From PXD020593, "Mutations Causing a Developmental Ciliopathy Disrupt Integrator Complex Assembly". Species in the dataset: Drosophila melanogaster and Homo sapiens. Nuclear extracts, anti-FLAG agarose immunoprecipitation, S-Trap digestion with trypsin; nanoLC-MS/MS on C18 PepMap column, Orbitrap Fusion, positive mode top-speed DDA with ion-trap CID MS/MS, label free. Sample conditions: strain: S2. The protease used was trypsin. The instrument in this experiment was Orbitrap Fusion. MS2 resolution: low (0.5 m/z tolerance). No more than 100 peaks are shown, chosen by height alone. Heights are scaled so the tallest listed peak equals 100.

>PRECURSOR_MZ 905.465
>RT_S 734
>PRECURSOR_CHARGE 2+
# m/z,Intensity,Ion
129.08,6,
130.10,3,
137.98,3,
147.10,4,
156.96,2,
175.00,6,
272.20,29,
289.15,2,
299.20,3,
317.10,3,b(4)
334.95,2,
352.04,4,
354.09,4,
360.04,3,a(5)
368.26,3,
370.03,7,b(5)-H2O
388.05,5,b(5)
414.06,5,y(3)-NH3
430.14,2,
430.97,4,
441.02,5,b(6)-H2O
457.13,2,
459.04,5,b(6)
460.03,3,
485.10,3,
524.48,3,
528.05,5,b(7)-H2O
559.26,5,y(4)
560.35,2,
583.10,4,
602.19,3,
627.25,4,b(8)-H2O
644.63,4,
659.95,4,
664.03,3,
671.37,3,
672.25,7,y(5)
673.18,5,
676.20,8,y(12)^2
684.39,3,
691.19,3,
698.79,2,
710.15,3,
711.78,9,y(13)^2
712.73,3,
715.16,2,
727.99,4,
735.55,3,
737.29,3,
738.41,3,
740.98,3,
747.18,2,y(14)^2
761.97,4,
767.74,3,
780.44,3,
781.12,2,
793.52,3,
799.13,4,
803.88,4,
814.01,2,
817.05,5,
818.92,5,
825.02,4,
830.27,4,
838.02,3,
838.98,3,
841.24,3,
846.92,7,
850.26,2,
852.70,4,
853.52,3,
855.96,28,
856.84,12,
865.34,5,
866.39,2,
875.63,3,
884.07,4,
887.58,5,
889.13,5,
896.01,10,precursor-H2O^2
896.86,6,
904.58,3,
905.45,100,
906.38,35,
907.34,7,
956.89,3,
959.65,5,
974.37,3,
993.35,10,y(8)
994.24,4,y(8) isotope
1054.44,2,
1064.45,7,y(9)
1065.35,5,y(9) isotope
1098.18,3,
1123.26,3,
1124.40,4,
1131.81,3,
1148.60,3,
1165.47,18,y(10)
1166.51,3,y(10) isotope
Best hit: SSAAAASVTASPHLQQQR, 99%
Mods: none; Elemental formula: C74H124N26O27; Calculated monoisotopic mass: 1808.9129 Da; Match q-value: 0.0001; Order not fixed by the main ion series: S1-A4, S7-V8, S11-H13, Q15-R18